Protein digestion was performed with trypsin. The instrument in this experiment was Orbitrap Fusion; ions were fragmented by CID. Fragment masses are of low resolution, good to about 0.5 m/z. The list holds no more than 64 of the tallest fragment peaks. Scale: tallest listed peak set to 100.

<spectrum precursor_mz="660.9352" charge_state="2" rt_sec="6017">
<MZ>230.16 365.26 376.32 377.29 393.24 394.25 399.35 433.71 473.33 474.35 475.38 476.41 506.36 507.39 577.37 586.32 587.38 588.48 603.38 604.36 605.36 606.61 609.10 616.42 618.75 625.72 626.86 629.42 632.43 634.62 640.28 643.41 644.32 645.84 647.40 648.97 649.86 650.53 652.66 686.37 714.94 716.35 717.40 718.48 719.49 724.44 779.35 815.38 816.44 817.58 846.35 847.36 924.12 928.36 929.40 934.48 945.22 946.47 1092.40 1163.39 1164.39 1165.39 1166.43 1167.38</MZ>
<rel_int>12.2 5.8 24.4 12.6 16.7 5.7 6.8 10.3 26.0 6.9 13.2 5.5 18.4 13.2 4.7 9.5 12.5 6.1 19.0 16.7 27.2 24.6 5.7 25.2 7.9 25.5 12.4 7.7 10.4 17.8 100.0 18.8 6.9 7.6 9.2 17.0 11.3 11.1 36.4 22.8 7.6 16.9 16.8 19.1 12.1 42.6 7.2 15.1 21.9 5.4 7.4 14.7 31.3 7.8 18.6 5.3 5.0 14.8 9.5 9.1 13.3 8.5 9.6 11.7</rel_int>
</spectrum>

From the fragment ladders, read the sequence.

Given a precursor m/z of 660.9352 and a charge of 2+, the neutral mass equals 1319.856 Da.

y ions in order from the C-terminus, measured from water plus a proton (19.018):
y1 376.32: +357.30 = K(+229.16)
y2 475.38: +99.06 = V
y3 603.38: +128.00 = Q
y4 716.35: +112.97 = L/I
Intact peptide (MH+) less the final y ion: 604.51 = a gap, not read here

b series, N-terminal residue first, counted from a proton (1.007):
b1 393.24: +392.23 = Y with the terminal +229.16
b2 506.36: +113.12 = L/I
b3 605.36: +99.00 = V
b4 718.48: +113.12 = L/I
Taking water and the last b ion from MH+ leaves 584.37 = a gap, not read here

The matched sequence, (+229.16)-YIVIQVK(+229.16), has a theoretical mass of 1319.858 Da. The mass differences alone cannot distinguish L from I.

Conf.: confident, 99%
Fragment ions:
| m/z | ion |
|---|---|
| 605.36 | b3 |
| 376.32 | y1 |
| 718.48 | b4 |
| 603.38 | y3 |
| 506.36 | b2 |
| 716.35 | y4 |
| 393.24 | b1 |
| 475.38 | y2 |
| 587.38 | b3-H2O |
| 586.32 | y3-NH3 |
| 588.48 | b3-H2O isotope |
| 365.26 | a1 |
| 394.25 | b1 isotope |
| 476.41 | y2 isotope |
| 577.37 | a3 |